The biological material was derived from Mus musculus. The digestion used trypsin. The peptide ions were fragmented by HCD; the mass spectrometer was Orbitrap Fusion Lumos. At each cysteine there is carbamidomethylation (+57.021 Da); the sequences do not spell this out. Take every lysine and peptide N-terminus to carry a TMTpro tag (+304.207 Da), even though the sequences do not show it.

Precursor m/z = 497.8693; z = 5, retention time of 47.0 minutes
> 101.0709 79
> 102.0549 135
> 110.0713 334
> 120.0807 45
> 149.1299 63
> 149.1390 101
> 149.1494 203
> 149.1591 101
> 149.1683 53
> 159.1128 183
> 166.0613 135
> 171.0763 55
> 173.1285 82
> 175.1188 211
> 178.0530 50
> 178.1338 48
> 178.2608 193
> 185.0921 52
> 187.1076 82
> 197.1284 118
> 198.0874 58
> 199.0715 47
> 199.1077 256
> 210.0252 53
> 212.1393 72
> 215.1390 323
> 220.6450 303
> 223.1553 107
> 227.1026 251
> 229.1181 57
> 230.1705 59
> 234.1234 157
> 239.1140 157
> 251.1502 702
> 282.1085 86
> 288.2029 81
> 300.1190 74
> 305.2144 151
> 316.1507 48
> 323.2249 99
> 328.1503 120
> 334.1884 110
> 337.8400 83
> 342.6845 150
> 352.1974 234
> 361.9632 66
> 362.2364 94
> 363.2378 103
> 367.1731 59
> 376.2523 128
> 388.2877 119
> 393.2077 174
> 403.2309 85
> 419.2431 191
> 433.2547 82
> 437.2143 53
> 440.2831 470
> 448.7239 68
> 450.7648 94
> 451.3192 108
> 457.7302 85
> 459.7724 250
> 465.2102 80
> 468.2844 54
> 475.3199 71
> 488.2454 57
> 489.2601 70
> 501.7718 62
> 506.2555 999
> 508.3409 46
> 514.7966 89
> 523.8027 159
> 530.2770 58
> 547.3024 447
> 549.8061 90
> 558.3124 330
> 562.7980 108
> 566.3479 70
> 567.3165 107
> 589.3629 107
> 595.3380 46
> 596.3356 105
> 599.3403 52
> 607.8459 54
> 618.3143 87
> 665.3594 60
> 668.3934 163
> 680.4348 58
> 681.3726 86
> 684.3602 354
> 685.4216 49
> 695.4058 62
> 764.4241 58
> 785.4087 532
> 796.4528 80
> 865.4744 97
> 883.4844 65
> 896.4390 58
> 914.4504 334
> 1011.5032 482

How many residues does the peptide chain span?
Residue count: 18.

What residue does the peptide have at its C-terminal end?
R, arginine.

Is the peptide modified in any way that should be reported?
No, nothing to report.

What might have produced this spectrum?
1) LHTVYQSVELPETHQMLR - 99%

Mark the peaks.
101.0709 is imm Q | 102.0549 is imm E | 110.0713 is imm H | 159.1128 is internal-SV-CO | 175.1188 is y1 | 187.1076 is internal-SV | 199.1077 is internal-PE-CO | 227.1026 is internal-PE | 229.1181 is internal-VE | 239.1140 is internal-HT | 288.2029 is y2 | 305.2144 is cleaved tag | 316.1507 is internal-SVE | 328.1503 is internal-PET | 337.8400 is y8 3+ | 342.6845 is y5 2+ | 367.1731 is internal-THQ | 393.2077 is y6 2+ | 419.2431 is y3 | 448.7239 is y7-H2O 2+ | 450.7648 is b5-H2O 2+ | 457.7302 is y7 2+ | 459.7724 is b5 2+ | 465.2102 is internal-PETH | 506.2555 is y8 2+ | 514.7966 is b6-H2O 2+ | 523.8027 is b6 2+ | 530.2770 is y4-NH3 | 547.3024 is y4 | 558.3124 is b7-H2O 2+ | 562.7980 is y9 2+ | 567.3165 is b7 2+ | 607.8459 is b8-H2O 2+ | 618.3143 is y10-H2O 2+ | 681.3726 is b9 2+ | 684.3602 is y5 | 785.4087 is y6 | 896.4390 is y7-H2O | 914.4504 is y7 | 1011.5032 is y8

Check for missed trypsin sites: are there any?
Missed cleavages: none.

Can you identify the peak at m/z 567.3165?
Identity of m/z 567.3165: b7 2+ - the first 7 residues (LHTVYQS), charge 2+.

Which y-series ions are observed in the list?
y1, y2, y3, y4, y5, y6, y7, y8 and y9.